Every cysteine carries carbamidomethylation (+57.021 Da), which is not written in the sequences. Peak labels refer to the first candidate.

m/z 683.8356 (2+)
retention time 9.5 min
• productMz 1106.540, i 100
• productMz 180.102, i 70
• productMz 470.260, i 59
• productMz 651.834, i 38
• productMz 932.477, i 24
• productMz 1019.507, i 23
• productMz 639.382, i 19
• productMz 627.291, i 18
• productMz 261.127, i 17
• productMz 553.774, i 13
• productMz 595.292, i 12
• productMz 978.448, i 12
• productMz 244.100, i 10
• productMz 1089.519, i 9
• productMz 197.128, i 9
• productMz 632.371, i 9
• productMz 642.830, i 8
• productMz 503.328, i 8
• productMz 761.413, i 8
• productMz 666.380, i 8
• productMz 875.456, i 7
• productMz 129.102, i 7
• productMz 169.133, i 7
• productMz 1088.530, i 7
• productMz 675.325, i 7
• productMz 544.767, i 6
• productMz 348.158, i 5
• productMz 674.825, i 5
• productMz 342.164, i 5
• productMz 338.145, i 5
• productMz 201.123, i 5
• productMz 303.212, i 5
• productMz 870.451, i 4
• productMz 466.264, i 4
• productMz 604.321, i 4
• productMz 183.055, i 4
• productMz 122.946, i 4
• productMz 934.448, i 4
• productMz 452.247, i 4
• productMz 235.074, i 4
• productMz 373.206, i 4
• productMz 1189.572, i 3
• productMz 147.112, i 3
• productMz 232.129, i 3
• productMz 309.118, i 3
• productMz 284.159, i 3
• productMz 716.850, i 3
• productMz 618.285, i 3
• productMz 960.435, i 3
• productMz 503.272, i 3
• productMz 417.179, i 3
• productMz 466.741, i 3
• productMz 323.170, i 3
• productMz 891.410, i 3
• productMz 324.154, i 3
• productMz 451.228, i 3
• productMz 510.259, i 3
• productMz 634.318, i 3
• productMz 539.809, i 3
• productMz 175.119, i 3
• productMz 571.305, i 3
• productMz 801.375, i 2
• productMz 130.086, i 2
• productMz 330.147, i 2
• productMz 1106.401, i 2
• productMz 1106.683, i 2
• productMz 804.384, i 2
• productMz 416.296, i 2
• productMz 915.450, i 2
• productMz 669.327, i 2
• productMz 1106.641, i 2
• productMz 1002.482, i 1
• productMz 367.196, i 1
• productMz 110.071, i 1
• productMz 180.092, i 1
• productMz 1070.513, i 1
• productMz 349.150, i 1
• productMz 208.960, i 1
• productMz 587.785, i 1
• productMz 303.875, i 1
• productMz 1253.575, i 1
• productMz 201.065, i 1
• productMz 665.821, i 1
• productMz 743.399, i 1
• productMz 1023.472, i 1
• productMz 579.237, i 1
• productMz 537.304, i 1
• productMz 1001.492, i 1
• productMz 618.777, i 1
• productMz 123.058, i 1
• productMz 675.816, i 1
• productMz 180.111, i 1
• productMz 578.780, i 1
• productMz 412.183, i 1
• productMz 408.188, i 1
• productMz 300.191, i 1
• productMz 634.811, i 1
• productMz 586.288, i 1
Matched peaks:
147.112: y1 +K
303.212: y2 +R
416.296: y3 +L
503.328: y4 +S
632.371: y5 +E
761.413: y6 +E
875.456: y7 +N
932.477: y8 +G
466.741: y8(2+)
1019.507: y9 +S
510.259: y9(2+)
1106.540: y10 +S
553.774: y10(2+)
1253.575: y11 +M(+15.99)
627.291: y11(2+)
261.127: b2 +LM(+15.99)
348.158: b3 +S
129.102: y1-18
130.086: y1-17
743.399: y6-18
915.450: y8-17
1001.492: y9-18
1002.482: y9-17
1088.530: y10-18
1089.519: y10-17
544.767: y10-18(2+)
1189.572: y11-64
595.292: y11-64(2+)
618.285: y11-18(2+)
618.777: y11-17(2+)
197.128: b2-64
284.159: b3-64
330.147: b3-18
417.179: b4-18
651.834: p-64(2+)
674.825: p-18(2+)
675.325: p-17(2+)
201.123: internal SL
235.074: internal M(+15.99)S
Candidates, best first: {"LM(+15.99)SSGNEESLRK": "99%"}
Modifications: oxidation on M2 | Formula: C54H95N17O22S | Calculated monoisotopic mass: 1365.6558 Da | Matched intensity: 55% | Protein: Carnitine O-palmitoyltransferase 2, mitochondrial (CPT2, P23786) | Organism: Homo sapiens | Stretches of unproven order: none

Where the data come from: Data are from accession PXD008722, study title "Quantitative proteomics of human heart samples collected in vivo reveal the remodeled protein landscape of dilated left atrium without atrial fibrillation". Biological source: Homo sapiens. Peptides were produced with trypsin as the protease. Mass spectrometer: Q Exactive. Fragmentation method: HCD.